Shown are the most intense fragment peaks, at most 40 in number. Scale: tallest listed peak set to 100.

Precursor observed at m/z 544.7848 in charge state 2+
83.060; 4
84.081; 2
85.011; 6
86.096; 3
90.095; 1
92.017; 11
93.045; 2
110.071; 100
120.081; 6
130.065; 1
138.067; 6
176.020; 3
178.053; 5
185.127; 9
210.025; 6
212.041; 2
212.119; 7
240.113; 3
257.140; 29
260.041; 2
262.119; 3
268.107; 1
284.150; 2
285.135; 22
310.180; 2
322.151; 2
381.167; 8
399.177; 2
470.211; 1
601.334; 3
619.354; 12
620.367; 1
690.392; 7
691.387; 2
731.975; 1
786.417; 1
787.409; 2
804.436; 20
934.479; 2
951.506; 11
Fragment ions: y1 +R(+10.01) 185.127 | y5 619.354 | y5^2 310.180 | y6 +A 690.392 | y7 +N 804.436 | y8 +F 951.506 | b2 +HF 285.135 | b3 +N 399.177 | b4 +A 470.211 | y7-H2O 786.417 | y7-NH3 787.409 | y8-NH3 934.479 | b3-H2O 381.167 | a2 257.140 | FN internal 262.119 | PSH internal 322.151 | imm L/I 86.096 | imm H 110.071 | imm F 120.081
Peptide: HFNAPSHIR(+10.01)
Est. probability: 0.99
PTMs: a heavy SILAC label on R9 | Elemental formula: C42[13C]6H71N13[15N]4O12 | Calculated mass: 1087.5551 Da | Error: -0.0 ppm | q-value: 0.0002 | Measured neutral mass: 1087.555 Da | Residues whose order the peaks leave open: P5-I8

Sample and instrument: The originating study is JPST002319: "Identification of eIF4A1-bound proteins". Derived from Homo sapiens. Sample conditions: strain: HEK293; material: cells; extract: streptavidin pulldown; silac mix: light naive cells vs heavy SBP-tagged eIF4A1-expressing cells. Protein digestion was performed with trypsin. For these measurements the instrument was Q Exactive.